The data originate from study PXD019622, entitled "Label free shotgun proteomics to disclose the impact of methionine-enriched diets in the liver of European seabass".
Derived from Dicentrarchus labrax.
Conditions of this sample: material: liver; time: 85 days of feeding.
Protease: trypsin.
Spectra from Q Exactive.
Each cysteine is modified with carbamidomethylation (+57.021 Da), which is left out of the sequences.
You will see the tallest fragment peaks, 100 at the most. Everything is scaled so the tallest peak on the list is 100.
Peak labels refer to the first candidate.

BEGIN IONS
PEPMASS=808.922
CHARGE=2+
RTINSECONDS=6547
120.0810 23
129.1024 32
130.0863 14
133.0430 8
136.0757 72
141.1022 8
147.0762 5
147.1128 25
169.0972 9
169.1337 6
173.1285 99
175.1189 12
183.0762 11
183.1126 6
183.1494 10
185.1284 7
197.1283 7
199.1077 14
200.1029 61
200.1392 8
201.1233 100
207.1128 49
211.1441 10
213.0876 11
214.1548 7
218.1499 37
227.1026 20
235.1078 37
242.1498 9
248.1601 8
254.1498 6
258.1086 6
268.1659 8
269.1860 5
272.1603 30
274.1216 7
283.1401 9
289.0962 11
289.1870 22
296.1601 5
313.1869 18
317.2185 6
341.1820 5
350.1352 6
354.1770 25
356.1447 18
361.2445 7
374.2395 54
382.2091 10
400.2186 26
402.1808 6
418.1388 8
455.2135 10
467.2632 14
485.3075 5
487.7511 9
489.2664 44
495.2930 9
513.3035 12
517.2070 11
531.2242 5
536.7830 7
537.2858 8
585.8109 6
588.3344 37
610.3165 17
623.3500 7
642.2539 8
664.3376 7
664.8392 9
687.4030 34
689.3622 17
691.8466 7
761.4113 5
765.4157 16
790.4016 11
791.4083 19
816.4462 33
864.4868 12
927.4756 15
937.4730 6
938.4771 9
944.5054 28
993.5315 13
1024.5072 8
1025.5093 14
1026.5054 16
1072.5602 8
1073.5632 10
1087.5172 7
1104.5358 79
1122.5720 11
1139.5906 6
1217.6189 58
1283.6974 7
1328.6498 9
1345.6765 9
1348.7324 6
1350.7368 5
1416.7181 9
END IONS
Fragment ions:
147.1128 y1
218.1499 y2
317.2185 y3
374.2395 y4
489.2664 y5
588.3344 y6
687.4030 y7
816.4462 y8
944.5054 y9
1104.5358 y10
1217.6189 y11
1345.6765 y12
1416.7181 y13
201.1233 b2
272.1603 b3
400.2186 b4
513.3035 b5
129.1024 y1-H2O
130.0863 y1-NH3
200.1392 y2-H2O
927.4756 y9-NH3
1087.5172 y10-NH3
1328.6498 y12-NH3
664.3376 y12-H2O++
183.1126 b2-H2O
254.1498 b3-H2O
382.2091 b4-H2O
495.2930 b5-H2O
173.1285 a2
485.3075 a5
185.1284 internal-LA
200.1029 internal-AQ
214.1548 internal-QL-CO
242.1498 internal-QL
258.1086 internal-QE
274.1216 internal-LC
289.0962 internal-CQ
313.1869 internal-LAQ
402.1808 internal-QLC
418.1388 internal-CQE
517.2070 internal-CQEV
531.2242 internal-LCQE
133.0430 imm(C(cam))
664.8392 y12-H2O++ isotope
Putative IDs: {"SLAQLCQEVVDGVAK": "99%"}
PTMs: only the fixed ones
Formula: C68H117N19O24S
Intensity explained: 59%
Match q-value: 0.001
Protein's organism: Dicentrarchus labrax
Precursor neutral mass: 1615.829 Da